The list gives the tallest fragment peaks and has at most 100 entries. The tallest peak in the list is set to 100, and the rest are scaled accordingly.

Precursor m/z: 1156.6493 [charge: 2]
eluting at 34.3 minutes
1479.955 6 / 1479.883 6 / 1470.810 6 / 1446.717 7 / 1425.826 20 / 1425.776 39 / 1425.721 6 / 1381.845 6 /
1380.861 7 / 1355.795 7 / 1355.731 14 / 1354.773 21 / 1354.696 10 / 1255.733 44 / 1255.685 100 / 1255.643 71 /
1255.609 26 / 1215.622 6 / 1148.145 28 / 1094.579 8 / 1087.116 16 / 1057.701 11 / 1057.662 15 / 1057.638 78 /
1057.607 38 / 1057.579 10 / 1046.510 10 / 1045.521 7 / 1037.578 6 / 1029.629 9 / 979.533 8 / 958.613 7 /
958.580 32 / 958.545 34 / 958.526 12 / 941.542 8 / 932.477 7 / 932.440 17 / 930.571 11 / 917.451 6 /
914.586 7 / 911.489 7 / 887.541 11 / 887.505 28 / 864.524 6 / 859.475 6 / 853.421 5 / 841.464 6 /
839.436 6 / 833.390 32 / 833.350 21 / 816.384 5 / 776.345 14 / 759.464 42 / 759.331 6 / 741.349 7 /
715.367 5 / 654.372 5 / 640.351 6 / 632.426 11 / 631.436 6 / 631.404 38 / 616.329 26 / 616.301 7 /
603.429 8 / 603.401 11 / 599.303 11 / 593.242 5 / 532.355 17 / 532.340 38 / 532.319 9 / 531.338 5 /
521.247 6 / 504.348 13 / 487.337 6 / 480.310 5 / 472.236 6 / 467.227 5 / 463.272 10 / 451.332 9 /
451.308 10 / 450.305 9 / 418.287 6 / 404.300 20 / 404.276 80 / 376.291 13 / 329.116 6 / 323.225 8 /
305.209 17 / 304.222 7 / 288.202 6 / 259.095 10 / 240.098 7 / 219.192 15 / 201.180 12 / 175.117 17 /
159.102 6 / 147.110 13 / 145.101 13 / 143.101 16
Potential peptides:
  [iTRAQ8plex]-VQVQQAVPILVGC[Carbamidomethyl]PAC[Carbamidomethyl]LR - 99%
Modifications: an iTRAQ 8-plex tag on the N-terminus, carbamidomethylation on C13 and carbamidomethylation on C16; Intensity explained: 45%; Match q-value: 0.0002; Neutral mass: 2311.284 Da
Annotation: 1255.685: y11, 404.276: b1, 1057.638: b7, 759.464: b4, 1425.776: y13, 631.404: b3, 532.340: b2, 958.545: b6, 833.390: y7, 1148.145: prec-NH3 2+, 616.329: y5, 175.117: y1, 932.440: y8, 776.345: y6, 376.291: a1, 504.348: a2, 887.541: b5, 599.303: y5-NH3, 930.571: a6, 1029.629: a7, 941.542: b6-NH3, 1045.521: y9, 1380.861: b10, 640.351: internal-PILVGC[Carbamidomethyl], 288.202: y2, 759.331: y6-NH3, 841.464: y15 2+

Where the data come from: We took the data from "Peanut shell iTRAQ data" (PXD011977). In terms of species, the sample is from Arachis hypogaea. Digest: trypsin. The mass spectrometer was TripleTOF 5600.